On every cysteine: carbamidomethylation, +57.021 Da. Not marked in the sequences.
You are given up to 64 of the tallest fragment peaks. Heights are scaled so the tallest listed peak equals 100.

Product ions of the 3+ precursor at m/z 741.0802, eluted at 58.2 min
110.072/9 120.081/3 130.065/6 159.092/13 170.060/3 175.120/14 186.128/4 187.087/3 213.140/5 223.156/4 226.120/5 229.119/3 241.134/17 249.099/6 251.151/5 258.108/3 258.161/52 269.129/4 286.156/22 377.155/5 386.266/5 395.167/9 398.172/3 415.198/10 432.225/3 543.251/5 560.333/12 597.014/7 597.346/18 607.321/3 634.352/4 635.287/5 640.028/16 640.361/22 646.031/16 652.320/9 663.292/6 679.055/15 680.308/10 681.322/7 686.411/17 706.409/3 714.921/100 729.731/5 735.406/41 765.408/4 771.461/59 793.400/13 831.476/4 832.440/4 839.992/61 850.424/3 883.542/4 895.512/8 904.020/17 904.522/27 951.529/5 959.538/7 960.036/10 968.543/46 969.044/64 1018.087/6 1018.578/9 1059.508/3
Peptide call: WVEQHLGPQFVERIILTR
Estimated confidence: very strong, 99%
PTMs: none
Bond coverage: 9 of 17
Source protein: 5'(3')-deoxyribonucleotidase, cytosolic type (NT5C, Q8TCD5)
Position in protein: 115-132
Organism: Homo sapiens
Residues the ladder does not order: P8-E12, R13-T17
Peak labels: 110.072: imm H, 120.081: imm F, 159.092: imm W, 175.120: y1, 223.156: internal HL-CO, 226.120: internal PQ, 229.119: internal VE, 251.151: internal HL, 258.108: internal EQ, 258.161: a2, 286.156: b2, 377.155: internal EQH-H2O, 386.266: y6++, 395.167: internal EQH, 415.198: b3, 543.251: b4, 646.031: y16+++, 652.320: a5, 663.292: b5-NH3, 679.055: y17+++, 680.308: b5, 686.411: y11++, 706.409: y12-NH3++, 714.921: y12++, 735.406: parent-NH3+++, 765.408: a6, 771.461: y13++, 793.400: b6, 831.476: y14-NH3++, 839.992: y14++, 850.424: b7, 883.542: y7-NH3, 895.512: y15-NH3++, 904.020: y15++, 904.522: y15++ 13C, 959.538: y16-H2O++, 960.036: y16-NH3++, 968.543: y16++, 969.044: y16++ 13C, 1018.087: y17++

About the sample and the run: The sample comes from Homo sapiens. Proteins were subjected to digestion with trypsin. Fragmented using HCD.